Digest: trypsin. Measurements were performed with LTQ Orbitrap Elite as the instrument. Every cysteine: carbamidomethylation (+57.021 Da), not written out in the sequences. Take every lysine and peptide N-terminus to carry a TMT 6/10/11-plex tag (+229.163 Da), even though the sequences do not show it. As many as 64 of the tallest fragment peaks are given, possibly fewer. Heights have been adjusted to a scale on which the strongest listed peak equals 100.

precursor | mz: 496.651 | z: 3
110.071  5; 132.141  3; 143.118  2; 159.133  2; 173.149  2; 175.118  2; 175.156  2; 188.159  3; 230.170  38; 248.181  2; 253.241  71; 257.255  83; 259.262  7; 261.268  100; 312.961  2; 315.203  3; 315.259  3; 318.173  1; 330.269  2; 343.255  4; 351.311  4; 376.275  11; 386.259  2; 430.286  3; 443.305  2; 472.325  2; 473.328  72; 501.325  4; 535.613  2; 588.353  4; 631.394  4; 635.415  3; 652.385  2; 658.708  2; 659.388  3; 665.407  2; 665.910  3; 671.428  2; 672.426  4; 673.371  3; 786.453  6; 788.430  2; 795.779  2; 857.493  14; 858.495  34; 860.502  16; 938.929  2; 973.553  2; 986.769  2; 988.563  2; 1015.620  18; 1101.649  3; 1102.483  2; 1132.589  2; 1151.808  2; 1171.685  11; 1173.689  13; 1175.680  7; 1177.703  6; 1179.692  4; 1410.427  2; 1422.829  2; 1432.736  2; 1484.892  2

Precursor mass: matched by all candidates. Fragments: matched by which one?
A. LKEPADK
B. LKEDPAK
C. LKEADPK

Choice C, LKEADPK. Matched b and y ion counts: 4 for A, 4 for B and 7 for C.

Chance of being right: 0.99
Assignments: whole tag 230.170, a1 315.259, b1 343.255, y1 376.275, y2 473.328, y3 588.353, y4 659.388, y5 788.430, b5 1015.620